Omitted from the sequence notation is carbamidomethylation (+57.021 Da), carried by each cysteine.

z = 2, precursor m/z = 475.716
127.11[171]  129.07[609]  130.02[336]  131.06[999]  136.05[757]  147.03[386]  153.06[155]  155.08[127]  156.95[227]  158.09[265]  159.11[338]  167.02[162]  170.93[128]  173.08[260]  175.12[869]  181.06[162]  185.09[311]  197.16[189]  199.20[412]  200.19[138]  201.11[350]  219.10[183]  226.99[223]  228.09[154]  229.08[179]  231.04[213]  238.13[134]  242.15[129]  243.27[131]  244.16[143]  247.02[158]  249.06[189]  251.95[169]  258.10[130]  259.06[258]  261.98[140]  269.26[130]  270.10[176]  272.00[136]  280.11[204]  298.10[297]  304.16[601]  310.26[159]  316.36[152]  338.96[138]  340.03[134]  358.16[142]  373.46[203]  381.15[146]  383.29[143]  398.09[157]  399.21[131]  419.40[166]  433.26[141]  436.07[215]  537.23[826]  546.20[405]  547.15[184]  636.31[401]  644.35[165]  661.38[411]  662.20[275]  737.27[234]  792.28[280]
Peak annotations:
ion	m/z
y(1) +R	175.12
y(2) +E	304.16
y(3) +E	433.26
y(4) +I	546.20
y(5) +D	661.38
y(6) +M	792.28
b(2) +SA	159.11
y(1)-NH3	158.09
a(2)	131.06
y(4) M+1	547.15
ID: SAMDIEER (almost certain)
PTMs: none
Share of listed intensity explained: 27%
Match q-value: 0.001
Measured neutral mass: 949.417 Da
Order taken from the database: S1-A2

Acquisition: Species sampled: Rattus norvegicus. Conditions of this sample: material: cortical neuron lysate; time: 7 days in vitro; extract: GST-14-3-3 epsilon pull-down. Proteins were cut into peptides with trypsin. Spectra from Orbitrap Fusion. The fragment scans are low resolution (about ±0.5 m/z).